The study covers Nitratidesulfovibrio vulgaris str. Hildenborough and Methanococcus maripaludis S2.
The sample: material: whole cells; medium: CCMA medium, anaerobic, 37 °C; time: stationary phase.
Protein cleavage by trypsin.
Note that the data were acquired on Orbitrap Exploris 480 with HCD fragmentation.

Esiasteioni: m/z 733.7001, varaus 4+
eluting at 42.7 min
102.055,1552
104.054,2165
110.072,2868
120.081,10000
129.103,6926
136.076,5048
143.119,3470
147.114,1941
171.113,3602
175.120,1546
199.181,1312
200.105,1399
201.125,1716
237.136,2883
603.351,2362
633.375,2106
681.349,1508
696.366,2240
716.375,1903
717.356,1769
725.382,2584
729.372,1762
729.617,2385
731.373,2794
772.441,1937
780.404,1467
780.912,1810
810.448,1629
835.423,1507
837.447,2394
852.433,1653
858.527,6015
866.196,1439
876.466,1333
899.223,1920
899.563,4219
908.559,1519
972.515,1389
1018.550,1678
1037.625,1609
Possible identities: {"VHVALAGLDKLVPTLHDALRSLKVLPR": 0.60}
Neutral mass: 2930.771 Da
Peaks accounted for: 858.527 y(15)^2, 899.563 y(25)^3 isotope, 237.136 b(2), 110.072 immonium H, 899.223 y(25)^3, 175.120 y(1), 866.196 y(24)^3